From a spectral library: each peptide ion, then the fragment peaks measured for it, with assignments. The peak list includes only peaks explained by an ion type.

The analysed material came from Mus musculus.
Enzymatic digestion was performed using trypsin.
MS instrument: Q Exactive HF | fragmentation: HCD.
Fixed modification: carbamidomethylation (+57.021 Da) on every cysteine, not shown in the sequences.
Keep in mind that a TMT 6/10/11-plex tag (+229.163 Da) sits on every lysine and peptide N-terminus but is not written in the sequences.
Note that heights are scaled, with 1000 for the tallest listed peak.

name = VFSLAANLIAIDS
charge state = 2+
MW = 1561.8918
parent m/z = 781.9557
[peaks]
1229.751 52 (b10); 1158.713 74 (b9); 1045.625 441 (b8); 1017.632 38 (a8)
932.541 1000 (b7); 904.545 48 (a7); 818.498 435 (b6); 747.461 503 (b5)
676.424 304 (b4); 658.413 52 (b4-H2O); 563.340 85 (b3); 476.308 36 (b2)
329.239 33 (b1); 300.155 35 (AID internal); 257.125 67 (AAN internal); 230.170 44 (intact tag)
229.118 79 (ID internal); 228.134 26 (NL internal); 227.175 27 (LI internal); 221.077 87 (y2)
203.066 64 (y2-H2O); 201.124 25 (SL internal); 200.140 32 (NL-CO internal); 186.088 133 (AN internal)
185.129 100 (LA internal); 157.134 102 (LA-CO internal); 120.081 26 (imm(F))
Confidence: 99%

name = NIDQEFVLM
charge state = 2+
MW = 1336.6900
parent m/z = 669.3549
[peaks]
1075.564 183 (b7); 1047.569 88 (a7); 976.495 622 (b6); 948.500 136 (a6)
829.426 1000 (b5); 801.431 87 (a5); 700.384 228 (b4); 572.325 288 (b3)
457.298 96 (b2); 429.302 25 (a2); 344.214 55 (b1); 277.119 56 (EF internal)
263.143 193 (y2); 258.109 33 (QE internal); 230.171 49 (intact tag); 213.160 33 (VL internal)
185.165 42 (VL-CO internal); 150.059 113 (y1); 120.081 687 (imm(F)); 102.056 81 (imm(E))
Confidence: 99%